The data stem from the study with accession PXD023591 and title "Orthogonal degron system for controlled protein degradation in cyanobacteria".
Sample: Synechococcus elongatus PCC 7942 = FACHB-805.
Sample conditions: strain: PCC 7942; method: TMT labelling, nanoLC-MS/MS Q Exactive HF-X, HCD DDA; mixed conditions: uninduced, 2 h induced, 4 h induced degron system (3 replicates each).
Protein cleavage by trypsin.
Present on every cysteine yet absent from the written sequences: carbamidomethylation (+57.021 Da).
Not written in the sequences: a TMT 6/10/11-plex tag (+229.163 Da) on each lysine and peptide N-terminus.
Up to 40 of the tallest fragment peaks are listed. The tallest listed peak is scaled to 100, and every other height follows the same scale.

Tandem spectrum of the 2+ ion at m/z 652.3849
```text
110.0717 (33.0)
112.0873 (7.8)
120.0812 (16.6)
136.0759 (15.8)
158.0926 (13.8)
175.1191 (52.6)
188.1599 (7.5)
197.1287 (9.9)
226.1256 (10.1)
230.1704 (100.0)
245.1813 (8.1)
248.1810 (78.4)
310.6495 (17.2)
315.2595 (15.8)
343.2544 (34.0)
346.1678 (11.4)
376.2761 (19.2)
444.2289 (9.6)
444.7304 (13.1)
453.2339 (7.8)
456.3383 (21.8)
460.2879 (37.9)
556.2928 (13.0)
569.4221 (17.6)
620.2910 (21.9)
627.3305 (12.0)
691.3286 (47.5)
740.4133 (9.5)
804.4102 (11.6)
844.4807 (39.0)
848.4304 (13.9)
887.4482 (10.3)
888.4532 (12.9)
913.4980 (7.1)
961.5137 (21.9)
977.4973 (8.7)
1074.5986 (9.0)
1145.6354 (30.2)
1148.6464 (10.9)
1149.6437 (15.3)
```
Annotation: {"112.0873": "Imm-R-NH3", "158.0926": "y1-NH3", "175.1191": "y1", "230.1704": "tag ion", "315.2595": "a1", "343.2544": "b1", "456.3383": "b2", "460.2879": "y4", "569.4221": "b3", "844.4807": "b5", "848.4304": "y7", "961.5137": "y8"}
Likeliest peptide: LLLCDLTAR (high, 99%)
Elemental formula: C54[13C]4H103N14[15N]O16S
Theoretical neutral mass: 1302.7532 Da
Precursor mass error: +1.5 ppm
Share of listed intensity explained: 44%
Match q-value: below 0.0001
Neutral mass: 1302.755 Da
Order not shown by the fragments: C4-D5, L6-A8